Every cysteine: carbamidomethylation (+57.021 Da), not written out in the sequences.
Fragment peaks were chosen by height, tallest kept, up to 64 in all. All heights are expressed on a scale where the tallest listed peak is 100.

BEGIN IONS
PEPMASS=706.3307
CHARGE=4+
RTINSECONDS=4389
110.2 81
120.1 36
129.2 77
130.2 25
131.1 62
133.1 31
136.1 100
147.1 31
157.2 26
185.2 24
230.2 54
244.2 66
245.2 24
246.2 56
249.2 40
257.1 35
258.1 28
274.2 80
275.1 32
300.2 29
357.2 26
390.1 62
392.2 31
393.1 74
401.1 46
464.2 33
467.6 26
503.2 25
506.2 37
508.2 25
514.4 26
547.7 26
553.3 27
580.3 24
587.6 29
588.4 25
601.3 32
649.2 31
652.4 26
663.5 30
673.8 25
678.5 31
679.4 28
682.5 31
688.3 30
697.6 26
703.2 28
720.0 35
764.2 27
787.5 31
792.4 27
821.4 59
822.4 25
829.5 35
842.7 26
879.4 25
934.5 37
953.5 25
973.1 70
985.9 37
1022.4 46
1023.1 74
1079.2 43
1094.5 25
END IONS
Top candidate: ICNDYIVNEQHAISACLGYHGYPK
How sure: 99%
Chemical formula: C124H184N34O38S2
Calculated mass: 2821.2952 Da
Precursor error: -0.5 ppm
Backbone bonds with an ion: 14 of 23
Precursor neutral mass: 2821.294 Da
Order taken from the database: I1-C2, N3-D4, N8-Q10, H11-S14, G18-Y19, G21-Y22
Fragment annotation:
147.1  y1
244.2  y2
464.2  y4
601.3  y5
821.4  y7
934.5  y8
1094.5  y9
547.7  y9++
787.5  y14++
973.1  y17++
1022.4  y18++
1079.2  y19++
720.0  y19+++
274.2  b2
503.2  b4
829.5  b14++
246.2  a2
649.2  y17+++ or b5-NH3
110.2  imm H
136.1  imm Y
822.4  y7 isotope

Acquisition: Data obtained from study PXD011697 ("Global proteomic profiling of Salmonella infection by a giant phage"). Species of origin: Salmonella phage SPN3US. Conditions of this sample: material: cells; medium: M9CA medium with glucose. The digest was prepared with trypsin. Instrument: Orbitrap Fusion Lumos. Fragment masses are of low resolution, good to about 0.5 m/z.